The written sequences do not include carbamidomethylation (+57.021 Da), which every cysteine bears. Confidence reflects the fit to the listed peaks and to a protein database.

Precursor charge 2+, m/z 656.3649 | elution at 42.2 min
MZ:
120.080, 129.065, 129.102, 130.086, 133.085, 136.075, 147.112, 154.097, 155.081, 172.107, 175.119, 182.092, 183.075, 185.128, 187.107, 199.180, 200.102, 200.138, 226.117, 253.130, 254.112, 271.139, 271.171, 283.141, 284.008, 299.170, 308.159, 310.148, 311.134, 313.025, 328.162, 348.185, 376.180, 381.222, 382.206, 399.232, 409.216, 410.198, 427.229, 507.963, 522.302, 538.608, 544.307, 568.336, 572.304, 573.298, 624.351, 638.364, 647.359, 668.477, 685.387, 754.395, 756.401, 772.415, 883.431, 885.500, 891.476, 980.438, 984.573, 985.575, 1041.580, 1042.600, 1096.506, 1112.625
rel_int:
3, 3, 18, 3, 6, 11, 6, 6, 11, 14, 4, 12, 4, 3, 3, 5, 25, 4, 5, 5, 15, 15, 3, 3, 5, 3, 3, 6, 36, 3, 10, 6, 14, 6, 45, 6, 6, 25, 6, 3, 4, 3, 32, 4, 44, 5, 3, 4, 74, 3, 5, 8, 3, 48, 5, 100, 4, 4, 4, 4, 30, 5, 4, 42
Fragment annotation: y1 = 147.112; y4 = 376.180; y6 = 572.304; y7 = 685.387; y8 = 772.415; y9 = 885.500; y10 = 984.573; y11 = 1041.580; y12 = 1112.625; b2 = 200.102; b3 = 271.139; b4 = 328.162; b5 = 427.229; y1-H2O = 129.102; y1-NH3 = 130.086; b2-H2O = 182.092; b2-NH3 = 183.075; b3-H2O = 253.130; b3-NH3 = 254.112; b4-H2O = 310.148; b4-NH3 = 311.134; b5-H2O = 409.216; b5-NH3 = 410.198; b6-H2O = 522.302; a2 = 172.107; a5 = 399.232; precursor-H2O^2 = 647.359; internal AG = 129.065; internal AAGV = 299.170; y10+i = 985.575
Assignment: QAAGVISLPVGGN(deam)K, 0.99
Chemical formula: C57H98N16O19
Precursor error: -3.2 ppm
Intensity explained: 72%
Source protein: RNA-binding protein 15 (RBM15, Q96T37)
Protein positions: 899-912
Protein's organism: Homo sapiens
Observed mass: 1310.715 Da
Residues the ladder does not order: Q1-A2, P9-V10, G11-N13

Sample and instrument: Material from Homo sapiens was analysed. The proteins underwent trypsin digestion. Fragmentation technique: HCD.